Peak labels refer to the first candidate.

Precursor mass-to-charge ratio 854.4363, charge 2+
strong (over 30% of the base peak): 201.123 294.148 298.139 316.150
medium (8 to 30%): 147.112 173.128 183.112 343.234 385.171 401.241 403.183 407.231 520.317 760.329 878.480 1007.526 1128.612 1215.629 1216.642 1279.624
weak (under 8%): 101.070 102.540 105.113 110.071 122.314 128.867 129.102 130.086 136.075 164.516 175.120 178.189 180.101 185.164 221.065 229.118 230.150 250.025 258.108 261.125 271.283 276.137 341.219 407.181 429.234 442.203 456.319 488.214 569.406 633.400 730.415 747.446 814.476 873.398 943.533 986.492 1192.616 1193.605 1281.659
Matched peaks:
| m/z | ion |
|---|---|
| 147.112 | y1 +K |
| 294.148 | y2 +M[+15.9949] |
| 407.231 | y3 +L |
| 520.317 | y4 +L |
| 633.400 | y5 +L |
| 747.446 | y6 +N |
| 878.480 | y7 +M |
| 1007.526 | y8 +E |
| 1192.616 | y10 +GQ |
| 1279.624 | y11 +S |
| 201.123 | b2 +LS |
| 316.150 | b3 +D |
| 429.234 | b4 +I |
| 129.102 | y1-H2O |
| 130.086 | y1-NH3 |
| 230.150 | y2-CH4SO |
| 276.137 | y2-H2O |
| 343.234 | y3-CH4SO |
| 456.319 | y4-CH4SO |
| 569.406 | y5-CH4SO |
| 730.415 | y6-NH3 |
| 943.533 | y8-CH4SO |
| 1128.612 | y10-CH4SO |
| 183.112 | b2-H2O |
| 298.139 | b3-H2O |
| 173.128 | a2 |
| 401.241 | a4 |
| 229.118 | internal-DI |
| 258.108 | internal-QE |
| 261.125 | internal-LM[+15.9949] |
| 341.219 | internal-NLL |
| 403.183 | internal-SDIS |
| 488.214 | internal-EMNL |
| 101.070 | imm. Q |
Proposed peptide: LSDISGQEMNLLLM[+15.9949]K [near certain, 99%]
Formula: C72H126N18O25S2; Intensity explained: 76%; Cleavages seen: 12 of 14; Observed mass: 1706.858 Da; Stretches of unproven order: L1-S2, G6-Q7

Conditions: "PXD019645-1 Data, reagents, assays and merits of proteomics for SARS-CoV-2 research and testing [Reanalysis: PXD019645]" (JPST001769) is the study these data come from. Proteins were subjected to digestion with trypsin. Spectra were acquired on Orbitrap Fusion Lumos.